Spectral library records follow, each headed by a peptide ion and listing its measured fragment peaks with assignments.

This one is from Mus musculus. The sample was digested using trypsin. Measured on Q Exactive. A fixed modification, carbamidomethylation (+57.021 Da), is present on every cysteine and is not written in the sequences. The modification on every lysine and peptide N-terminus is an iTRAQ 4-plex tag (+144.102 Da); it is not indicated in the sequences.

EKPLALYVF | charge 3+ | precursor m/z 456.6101
110.071 8
120.081 57 immonium F
126.055 8
136.076 54 immonium Y
145.108 18 whole tag
159.092 4
166.086 23 y1
167.118 5
169.097 6
169.133 56
175.119 9
185.165 5
195.113 10
197.128 37
199.107 8
209.093 7
211.144 5
227.103 16
228.182 5
240.134 4
258.193 7
260.137 4
273.167 7
291.215 71
294.181 11
310.212 5
324.155 6
340.187 6
357.262 5
359.204 5
364.750 17
372.237 8
378.247 4
378.747 23 b4 2+
386.252 5
390.283 100
400.267 14
402.246 9
404.298 20
407.265 4
407.761 15
413.263 9
414.265 48 b5 2+
425.239 11
437.238 5
441.259 9
470.807 12 b6 2+
505.310 41
517.383 5
522.293 5
532.268 11
546.349 9 b2
555.324 12
567.362 6
618.394 71
645.351 7
717.462 27
743.481 7
756.486 8 b4
767.469 5
814.516 28
825.521 4
827.524 31 b5
940.609 10 b6
Estimated probability: 95%

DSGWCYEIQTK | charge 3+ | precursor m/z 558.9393
102.055 13 immonium E
130.065 16
133.043 13 immonium C(cam)
136.076 100 immonium Y
145.108 30 whole tag
175.119 15
197.129 9
215.139 9
244.177 12
251.659 12 y3-H2O 2+
260.136 9 b1
281.641 7
291.215 97 y1
293.113 16 int(YE)
295.638 11
296.107 8
312.155 11
330.166 9
343.246 12
351.724 7
362.252 23
374.252 7 y2-H2O
392.262 88 y2
402.247 8
404.190 33 b3
404.299 10
420.257 11
421.217 14
456.331 8
458.309 9
485.284 12
502.312 29 y3-H2O
503.294 69 y3-NH3
520.322 32 y3
530.233 20
533.342 13
544.796 7
546.279 10
562.274 44 a4
576.384 18
584.391 8
590.270 45 b4
596.353 11
607.296 8
621.242 10
633.406 38 y4
644.374 9
659.291 66
661.401 10
675.453 14
722.306 22 a5
728.480 9
744.438 11 y5-H2O
750.300 69 b5
762.449 14 y5
774.486 18
822.354 11
862.399 12
873.553 18
885.369 9 a6
913.364 22 b6
971.538 12
972.629 17
1042.407 34 b7
Estimated probability: 99%